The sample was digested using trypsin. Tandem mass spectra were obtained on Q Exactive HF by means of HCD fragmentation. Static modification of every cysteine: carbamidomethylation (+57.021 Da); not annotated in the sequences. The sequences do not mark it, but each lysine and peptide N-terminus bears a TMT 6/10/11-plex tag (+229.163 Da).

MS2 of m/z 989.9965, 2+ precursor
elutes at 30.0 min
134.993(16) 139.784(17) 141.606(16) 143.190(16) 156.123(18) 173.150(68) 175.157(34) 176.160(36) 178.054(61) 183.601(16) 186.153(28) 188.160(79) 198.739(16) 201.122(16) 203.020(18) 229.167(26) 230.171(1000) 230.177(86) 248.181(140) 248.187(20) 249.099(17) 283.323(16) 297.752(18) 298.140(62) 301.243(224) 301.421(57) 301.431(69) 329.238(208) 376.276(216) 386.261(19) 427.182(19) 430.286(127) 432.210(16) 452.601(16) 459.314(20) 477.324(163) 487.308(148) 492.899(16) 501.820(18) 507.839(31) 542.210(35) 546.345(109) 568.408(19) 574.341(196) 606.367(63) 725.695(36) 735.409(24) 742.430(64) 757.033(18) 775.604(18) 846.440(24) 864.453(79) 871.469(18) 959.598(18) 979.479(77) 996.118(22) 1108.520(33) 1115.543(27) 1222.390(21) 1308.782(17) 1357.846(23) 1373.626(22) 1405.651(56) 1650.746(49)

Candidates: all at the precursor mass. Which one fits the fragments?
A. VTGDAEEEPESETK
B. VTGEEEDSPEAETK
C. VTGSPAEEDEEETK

C
Matched b and y ion counts: 8 for A, 8 for B and 17 for C.

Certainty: 99%
Peak labels: 230.171 tag ion | 298.140 int. PAE | 301.243 a1 | 329.238 b1 | 376.276 y1 | 427.182 int. PAEE | 430.286 b2 | 459.314 a3 | 477.324 y2 | 487.308 b3 | 542.210 int. PAEED | 546.345 a4 | 574.341 b4 | 606.367 y3 | 735.409 y4 | 742.430 b6 | 846.440 y5-H2O | 864.453 y5 | 871.469 b7 | 979.479 y6 | 1108.520 y7 | 1115.543 b9 | 1373.626 b11 | 1405.651 y10 | 1650.746 y13